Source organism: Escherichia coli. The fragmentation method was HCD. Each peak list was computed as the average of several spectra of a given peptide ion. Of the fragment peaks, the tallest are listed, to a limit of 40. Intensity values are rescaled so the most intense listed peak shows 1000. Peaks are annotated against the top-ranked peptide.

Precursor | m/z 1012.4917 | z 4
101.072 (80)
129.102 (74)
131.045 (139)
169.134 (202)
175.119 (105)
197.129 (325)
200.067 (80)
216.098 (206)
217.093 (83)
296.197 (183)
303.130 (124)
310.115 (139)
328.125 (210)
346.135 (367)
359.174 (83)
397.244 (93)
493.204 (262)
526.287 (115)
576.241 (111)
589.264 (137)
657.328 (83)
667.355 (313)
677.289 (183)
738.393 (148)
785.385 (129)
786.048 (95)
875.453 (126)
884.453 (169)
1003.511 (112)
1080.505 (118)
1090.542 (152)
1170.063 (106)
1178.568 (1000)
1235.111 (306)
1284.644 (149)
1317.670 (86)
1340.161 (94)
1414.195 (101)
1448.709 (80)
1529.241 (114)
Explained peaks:
mz,ion
175.119,y(1)
667.355,y(5)
738.393,y(6)
875.453,y(7)
1003.511,y(9)
1090.542,y(10)
1317.670,y(12)
1448.709,y(13)
1080.505,y(20)++
1178.568,y(22)++
786.048,y(22)+++
1235.111,y(23)++
1284.644,y(24)++
1414.195,y(26)++
1529.241,y(28)++
1170.063,y(22)-NH3++
1340.161,y(25)-NH3++
169.134,int. PV-CO
197.129,int. PV
216.098,int. SGA
296.197,int. PVV
310.115,int. GHD
359.174,int. MQV
397.244,int. TPVV
526.287,int. PVVTE
657.328,int. PVVTEM
101.072,immonium Q
Ranked matches:
- [+42.0106]-SSQ[+0.9840]FTTPVVTEMQVIPVAGHDSMLMNLSGAHAPFFTR (prob. 90%)
PTMs: acetylation on the N-terminus and deamidation on Q3
Chemical formula: C179H276N46O55S3
Calculated mass: 4045.9376 Da
Explained intensity: 70%
Backbone bonds with an ion: 14 of 36
Protein match: Glucarate dehydratase (gudD, P0AES2)
Taxon: Escherichia coli
Order not shown by the fragments: S1-V9, T10-E11, M12-Q13, P16-V17, A18-L24, N26-L27, G29-A30, P33-T36